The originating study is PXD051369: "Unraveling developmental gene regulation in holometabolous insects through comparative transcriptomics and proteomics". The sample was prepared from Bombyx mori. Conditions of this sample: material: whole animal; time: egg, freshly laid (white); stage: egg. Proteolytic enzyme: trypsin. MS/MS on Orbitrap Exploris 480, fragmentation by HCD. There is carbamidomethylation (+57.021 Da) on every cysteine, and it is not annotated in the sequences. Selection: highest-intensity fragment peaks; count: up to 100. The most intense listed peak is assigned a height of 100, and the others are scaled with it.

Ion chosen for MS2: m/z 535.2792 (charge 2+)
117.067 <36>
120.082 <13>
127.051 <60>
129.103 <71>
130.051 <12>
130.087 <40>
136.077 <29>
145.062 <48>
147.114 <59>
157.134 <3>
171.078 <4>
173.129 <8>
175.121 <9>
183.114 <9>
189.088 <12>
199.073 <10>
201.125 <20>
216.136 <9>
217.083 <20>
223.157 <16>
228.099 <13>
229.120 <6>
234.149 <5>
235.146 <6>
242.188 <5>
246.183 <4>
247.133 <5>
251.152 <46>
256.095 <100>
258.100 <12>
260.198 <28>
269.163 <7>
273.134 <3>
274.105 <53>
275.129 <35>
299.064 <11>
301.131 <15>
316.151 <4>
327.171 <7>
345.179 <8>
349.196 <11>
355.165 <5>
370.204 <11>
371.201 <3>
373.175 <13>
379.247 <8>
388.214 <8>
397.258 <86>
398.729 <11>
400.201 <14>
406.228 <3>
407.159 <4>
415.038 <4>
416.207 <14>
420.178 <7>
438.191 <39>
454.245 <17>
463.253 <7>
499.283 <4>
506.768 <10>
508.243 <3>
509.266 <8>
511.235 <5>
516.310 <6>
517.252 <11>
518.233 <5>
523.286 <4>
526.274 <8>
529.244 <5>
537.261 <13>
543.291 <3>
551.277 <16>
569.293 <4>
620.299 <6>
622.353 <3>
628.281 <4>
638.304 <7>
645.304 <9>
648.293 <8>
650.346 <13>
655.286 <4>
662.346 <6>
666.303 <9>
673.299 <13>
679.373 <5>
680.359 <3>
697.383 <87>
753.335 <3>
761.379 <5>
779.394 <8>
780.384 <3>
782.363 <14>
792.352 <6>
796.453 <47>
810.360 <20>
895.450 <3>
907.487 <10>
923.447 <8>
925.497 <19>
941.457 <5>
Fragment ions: y1 +K 147.114, y2 +L 260.198, y3 +H 397.258, y5 +YH 697.383, y5++ 349.196, y6 +V 796.453, y6++ 398.729, y7 +E 925.497, y7++ 463.253, y8++ +S 506.768, b2 +GS 145.062, b3 +E 274.105, b4 +V 373.175, b6 +YH 673.299, b7 +H 810.360, b8 +L 923.447, y1-H2O 129.103, y1-NH3 130.087, y2-H2O 242.188, y3-H2O 379.247, y4-H2O 516.310, y5-NH3 680.359, y7-H2O 907.487, y7-H2O++ 454.245, b2-H2O 127.051, b3-H2O 256.095, b4-H2O 355.165, b5-H2O 518.233, b6-H2O 655.286, b7-H2O 792.352, a2 117.067, a4 345.179, a6 645.304, a7 782.363, a8 895.450, precursor-H2O++ 526.274, int(SE-CO) 189.088, int(SE-H2O) 199.073, int(EV-CO) 201.125, int(SE) 217.083, int(HL-CO) 223.157, int(EV) 229.120, int(HH-CO) 247.133, int(HL) 251.152, int(YH-CO) 273.134, int(HH) 275.129, int(YH) 301.131, int(SEV) 316.151, int(HHL) 388.214, int(VYH) 400.201, int(YHH) 438.191, int(EVYH) 529.244, int(VYHH) 537.261, int(YHHL) 551.277, Y immonium 136.077
Likeliest peptide: GSEVYHHLK, 99%
Error: +8.0 ppm
Neutral mass: 1068.544 Da
Order taken from the database: Y5-H6